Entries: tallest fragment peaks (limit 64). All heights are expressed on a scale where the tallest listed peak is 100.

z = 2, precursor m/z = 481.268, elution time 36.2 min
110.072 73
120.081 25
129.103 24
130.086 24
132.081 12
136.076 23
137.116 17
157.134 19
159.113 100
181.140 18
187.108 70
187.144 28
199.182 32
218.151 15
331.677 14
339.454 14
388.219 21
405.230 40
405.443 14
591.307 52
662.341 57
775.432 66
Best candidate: SVLAWHSR[Label:13C(6)], probability 99%
Modified residues: a heavy SILAC label on R8 | Elemental formula: C37[13C]6H66N14O11 | Bond coverage: 5 of 7 | Measured neutral mass: 960.521 Da
Fragment annotation:
110.072 73 imm H
120.081 25 ?
129.103 24 ?
130.086 24 ?
132.081 12 ?
136.076 23 ?
137.116 17 ?
157.134 19 ?
159.113 100 a2
181.140 18 y1
187.108 70 b2
187.144 28 ?
199.182 32 ?
218.151 15 ?
331.677 14 y5 2+
339.454 14 ?
388.219 21 y6 2+
405.230 40 y3
405.443 14 ?
591.307 52 y4
662.341 57 y5
775.432 66 y6

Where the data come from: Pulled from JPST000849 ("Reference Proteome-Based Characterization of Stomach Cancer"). Sampled organism(s): Homo sapiens. Quantitative proteomic characterization of stomach (gastric) cancer cell lines using a SILAC-labelled reference proteome as an internal standard. Several gastric cancer cell lines (SNU-1, SNU-5, SNU-16, MKN-45, MKN-74) were analysed with replicates and peptide fractionation. Experimental condition: strain: SNU-1; material: cells; health: stomach cancer; fraction: fraction 7. Protease for the digest: trypsin. Fragment spectra were generated by HCD and measured on Q Exactive.